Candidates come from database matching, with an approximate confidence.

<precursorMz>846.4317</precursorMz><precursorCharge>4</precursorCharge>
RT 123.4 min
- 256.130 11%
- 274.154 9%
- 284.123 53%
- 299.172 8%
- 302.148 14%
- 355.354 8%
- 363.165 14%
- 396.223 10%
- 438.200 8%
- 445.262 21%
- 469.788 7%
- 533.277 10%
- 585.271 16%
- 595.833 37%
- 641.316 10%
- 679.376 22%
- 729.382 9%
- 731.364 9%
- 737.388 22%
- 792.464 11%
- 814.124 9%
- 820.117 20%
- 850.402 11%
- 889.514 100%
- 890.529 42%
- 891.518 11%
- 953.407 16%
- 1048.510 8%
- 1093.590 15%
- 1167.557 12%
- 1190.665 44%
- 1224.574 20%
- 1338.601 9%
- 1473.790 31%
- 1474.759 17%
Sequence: SQGEKEMYTLGITNFPIPGEPGFPLNAIYAK - 90%
Mods: none
Molecular formula: C156H236N36O46S
Error: +0.6 ppm
Bond coverage: 10 of 30
From protein: Actin-related protein 2/3 complex subunit 3 (Arpc3, Q9JM76)
Location: 89-119
Protein's organism: Mus musculus
Neutral mass: 3381.698 Da
Identified fragments:
y6	679.376
y7	792.464
y8	889.514
y8^2	445.262
y10	1093.590
y11	1190.665
y11^2	595.833
y14	1473.790
y14^2	737.388
b8	953.407
b10	1167.557
b11	1224.574
b15^2	850.402
internal PGE	284.123
internal LNA	299.172
internal TNF	363.165
internal PLNA	396.223
internal PGEPG	438.200
internal PGEPGF	585.271

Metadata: The sample under study is from Mus musculus. Proteolysis: trypsin. Instrument: Orbitrap Exploris 480 (fragmentation by HCD).